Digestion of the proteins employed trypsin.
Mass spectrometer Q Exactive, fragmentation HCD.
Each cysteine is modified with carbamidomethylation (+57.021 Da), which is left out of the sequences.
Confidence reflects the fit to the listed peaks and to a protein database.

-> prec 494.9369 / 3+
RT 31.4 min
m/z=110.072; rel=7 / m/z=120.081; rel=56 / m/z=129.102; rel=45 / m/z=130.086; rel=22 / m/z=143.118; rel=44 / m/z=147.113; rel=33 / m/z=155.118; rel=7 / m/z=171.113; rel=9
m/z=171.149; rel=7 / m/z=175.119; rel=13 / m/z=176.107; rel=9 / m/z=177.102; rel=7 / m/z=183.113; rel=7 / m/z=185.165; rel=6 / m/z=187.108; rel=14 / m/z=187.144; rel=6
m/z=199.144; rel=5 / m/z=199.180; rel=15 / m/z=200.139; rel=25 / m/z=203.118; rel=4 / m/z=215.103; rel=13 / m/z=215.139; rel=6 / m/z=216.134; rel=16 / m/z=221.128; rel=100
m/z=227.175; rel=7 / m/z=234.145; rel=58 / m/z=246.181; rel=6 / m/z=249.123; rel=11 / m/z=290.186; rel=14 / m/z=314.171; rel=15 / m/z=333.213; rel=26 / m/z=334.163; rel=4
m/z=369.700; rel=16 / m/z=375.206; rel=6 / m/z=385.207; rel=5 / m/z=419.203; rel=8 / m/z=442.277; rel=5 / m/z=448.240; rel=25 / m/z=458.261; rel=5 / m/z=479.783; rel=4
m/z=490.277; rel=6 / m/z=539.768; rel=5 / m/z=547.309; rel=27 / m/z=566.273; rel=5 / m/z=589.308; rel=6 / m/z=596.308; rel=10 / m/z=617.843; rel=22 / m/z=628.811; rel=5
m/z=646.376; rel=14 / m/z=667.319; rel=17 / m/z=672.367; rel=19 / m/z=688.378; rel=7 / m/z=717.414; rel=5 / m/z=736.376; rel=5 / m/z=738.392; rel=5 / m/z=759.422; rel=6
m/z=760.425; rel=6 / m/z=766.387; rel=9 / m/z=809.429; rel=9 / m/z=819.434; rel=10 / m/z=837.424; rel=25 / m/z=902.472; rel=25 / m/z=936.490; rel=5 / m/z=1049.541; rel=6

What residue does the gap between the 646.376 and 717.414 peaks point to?
The interval measures 71.038 and matches alanine (A), residue mass 71.037.

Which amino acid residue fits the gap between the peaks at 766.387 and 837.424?
Spacing 71.037 -> alanine (A), residue mass 71.037.

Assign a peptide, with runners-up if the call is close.
TFFRDVAVVDVSK (secure)

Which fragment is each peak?
120.081 is imm F; 129.102 is y1-H2O; 130.086 is y1-NH3; 143.118 is VA-CO internal; 147.113 is y1; 171.113 is VA internal; 171.149 is VV-CO internal; 187.108 is VS internal; 199.144 is VV internal; 215.103 is DV internal; 216.134 is y2-H2O; 221.128 is a2; 234.145 is y2; 249.123 is b2; 314.171 is VVD internal; 333.213 is y3; 334.163 is b5^2; 385.207 is DVAV internal; 419.203 is FRD internal; 448.240 is y4; 547.309 is y5; 566.273 is FFRD internal; 617.843 is y11^2; 646.376 is y6; 667.319 is b5; 717.414 is y7; 738.392 is a6; 766.387 is b6; 809.429 is a7; 837.424 is b7; 936.490 is b8

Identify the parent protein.
Lipoprotein (VSAL_II0788, B6ES57), residues 199 to 211.

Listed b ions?
b2, b5, b6, b7 and b8.

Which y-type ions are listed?
y1, y2, y3, y4, y5, y6, y7 and y11.